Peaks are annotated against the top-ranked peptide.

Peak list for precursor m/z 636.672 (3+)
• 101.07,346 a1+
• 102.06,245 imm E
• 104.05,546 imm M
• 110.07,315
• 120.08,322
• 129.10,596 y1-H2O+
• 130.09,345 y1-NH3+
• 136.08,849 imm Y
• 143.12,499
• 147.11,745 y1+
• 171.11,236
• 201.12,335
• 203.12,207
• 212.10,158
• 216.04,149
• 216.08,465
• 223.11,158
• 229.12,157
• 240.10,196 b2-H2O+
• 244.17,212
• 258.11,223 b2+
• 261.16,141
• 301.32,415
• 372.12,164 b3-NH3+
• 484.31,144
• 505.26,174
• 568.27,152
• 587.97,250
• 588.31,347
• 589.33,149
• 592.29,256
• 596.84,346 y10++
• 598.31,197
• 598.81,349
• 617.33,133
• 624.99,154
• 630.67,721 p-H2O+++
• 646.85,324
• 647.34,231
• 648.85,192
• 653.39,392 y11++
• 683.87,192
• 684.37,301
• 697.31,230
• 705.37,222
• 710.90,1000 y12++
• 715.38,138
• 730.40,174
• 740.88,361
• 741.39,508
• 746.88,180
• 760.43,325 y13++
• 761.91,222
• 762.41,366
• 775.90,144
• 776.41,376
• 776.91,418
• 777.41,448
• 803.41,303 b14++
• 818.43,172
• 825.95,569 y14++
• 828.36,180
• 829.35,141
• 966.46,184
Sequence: QEMVDIIETVYRGARK
Confidence: good
Not ruled out: none
Theoretical neutral mass: 1906.9935 Da
Bond coverage: 7 of 15
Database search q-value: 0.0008
Taxon: Mus musculus
Residues the ladder does not order: Q1-E2, I7-A14

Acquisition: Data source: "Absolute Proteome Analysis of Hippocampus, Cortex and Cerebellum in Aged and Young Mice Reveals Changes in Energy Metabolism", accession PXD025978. The sample comes from Mus musculus. Experimental condition: strain: C57BL/10J; extract: SDS lysate, MED FASP LysC and trypsin digest. Proteolytic enzyme: trypsin. Instrument: Q Exactive HF; fragmentation: HCD.